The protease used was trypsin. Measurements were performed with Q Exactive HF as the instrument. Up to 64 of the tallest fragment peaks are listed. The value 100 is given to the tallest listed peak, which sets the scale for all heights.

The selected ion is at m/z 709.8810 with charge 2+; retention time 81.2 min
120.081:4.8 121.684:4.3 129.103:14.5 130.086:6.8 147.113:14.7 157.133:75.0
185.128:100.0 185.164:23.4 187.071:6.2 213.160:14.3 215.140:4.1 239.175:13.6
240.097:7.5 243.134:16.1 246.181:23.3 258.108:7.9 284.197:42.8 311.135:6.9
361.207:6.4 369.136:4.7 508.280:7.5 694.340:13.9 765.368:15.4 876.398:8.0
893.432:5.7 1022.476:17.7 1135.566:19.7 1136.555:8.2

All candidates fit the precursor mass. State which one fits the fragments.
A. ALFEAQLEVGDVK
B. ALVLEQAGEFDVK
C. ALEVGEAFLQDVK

It's B: ALVLEQAGEFDVK. b and y ion matches: 4 for A, 11 for B and 4 for C.

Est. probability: 99%
Annotated peaks: y1 (147.113), y2 (246.181), y3 (361.207), y4 (508.280), y6 (694.340), y7 (765.368), y8 (893.432), y9 (1022.476), y10 (1135.566), b2 (185.128), b3 (284.197), y1-H2O (129.103), y1-NH3 (130.086), y8-NH3 (876.398), a2 (157.133), internal LV-CO (185.164), internal GE (187.071), internal LV (213.160), internal LE-CO (215.140), internal EQ-H2O (240.097), internal LE (243.134), internal EQ (258.108), immonium F (120.081)